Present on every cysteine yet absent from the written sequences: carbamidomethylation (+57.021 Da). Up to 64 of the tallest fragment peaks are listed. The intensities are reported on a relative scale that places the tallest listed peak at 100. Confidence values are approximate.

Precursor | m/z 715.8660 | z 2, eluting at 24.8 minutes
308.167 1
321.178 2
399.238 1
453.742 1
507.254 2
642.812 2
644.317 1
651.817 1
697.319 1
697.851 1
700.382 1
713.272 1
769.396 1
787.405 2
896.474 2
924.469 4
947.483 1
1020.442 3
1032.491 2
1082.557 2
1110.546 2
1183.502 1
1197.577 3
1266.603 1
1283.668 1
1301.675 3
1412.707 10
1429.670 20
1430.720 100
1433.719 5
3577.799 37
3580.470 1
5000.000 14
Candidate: ELRPGFSHWSSK
Certainty: 0.90
Molecular formula: C65H95N19O18
Error: +5.0 ppm
Intensity explained: 58%
Cleavages seen: 8 of 11
Observed mass: 1429.717 Da
Peak assignments: 321.178 [y3], 507.254 [y4], 644.317 [y5], 1032.491 [y9], 1301.675 [y11], 399.238 [b3], 700.382 [b6], 787.405 [b7], 924.469 [b8], 1110.546 [b9], 1197.577 [b10], 642.812 [b11^2+], 1283.668 [y11-H2O], 769.396 [b7-H2O], 453.742 [b8-H2O^2+], 1266.603 [b11-H2O], 896.474 [a8], 1082.557 [a9], 1430.720 [parent]

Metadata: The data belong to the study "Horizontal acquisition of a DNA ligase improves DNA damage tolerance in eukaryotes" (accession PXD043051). Sampled organism(s): Adineta vaga. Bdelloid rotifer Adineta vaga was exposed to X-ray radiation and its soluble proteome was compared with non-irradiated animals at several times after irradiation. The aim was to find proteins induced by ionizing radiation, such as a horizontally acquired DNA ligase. The sample: material: whole animal soluble protein extract. Proteolytic enzyme: trypsin. Acquisition instrument: timsTOF Pro.